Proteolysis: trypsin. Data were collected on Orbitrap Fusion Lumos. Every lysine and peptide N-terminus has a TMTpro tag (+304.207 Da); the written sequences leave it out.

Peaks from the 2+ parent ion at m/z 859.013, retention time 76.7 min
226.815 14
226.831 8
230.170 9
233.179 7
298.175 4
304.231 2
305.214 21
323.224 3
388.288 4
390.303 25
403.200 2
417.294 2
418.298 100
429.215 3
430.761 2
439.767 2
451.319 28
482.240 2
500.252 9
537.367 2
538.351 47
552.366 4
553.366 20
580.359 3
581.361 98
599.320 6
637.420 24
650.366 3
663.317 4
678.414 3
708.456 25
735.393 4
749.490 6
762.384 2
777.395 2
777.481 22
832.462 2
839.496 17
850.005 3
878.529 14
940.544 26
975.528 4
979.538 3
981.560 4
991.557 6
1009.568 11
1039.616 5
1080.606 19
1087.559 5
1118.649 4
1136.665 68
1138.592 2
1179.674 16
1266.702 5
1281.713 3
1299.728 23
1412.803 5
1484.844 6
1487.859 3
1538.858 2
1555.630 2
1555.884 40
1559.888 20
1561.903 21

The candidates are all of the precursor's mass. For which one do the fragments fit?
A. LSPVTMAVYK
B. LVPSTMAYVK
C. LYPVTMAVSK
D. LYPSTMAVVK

C
Matched ions (b and y): 5 for A, 5 for B, 19 for C and 9 for D.

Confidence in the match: 99%
Peaks accounted for: 451.319 = y1 | 538.351 = y2 | 637.420 = y3 | 708.456 = y4 | 839.496 = y5 | 940.544 = y6 | 1039.616 = y7 | 1136.665 = y8 | 1299.728 = y9 | 650.366 = y9++ | 418.298 = b1 | 581.361 = b2 | 678.414 = b3 | 777.481 = b4 | 878.529 = b5 | 1009.568 = b6 | 1080.606 = b7 | 1179.674 = b8 | 1266.702 = b9 | 1118.649 = y8-H2O | 1281.713 = y9-H2O | 991.557 = b6-H2O | 390.303 = a1 | 553.366 = a2 | 749.490 = a4 | 850.005 = parent-H2O++ | 298.175 = int(PVT) | 403.200 = int(VTMA) | 429.215 = int(PVTM) | 500.252 = int(PVTMA) | 599.320 = int(PVTMAV) | 305.214 = tag ion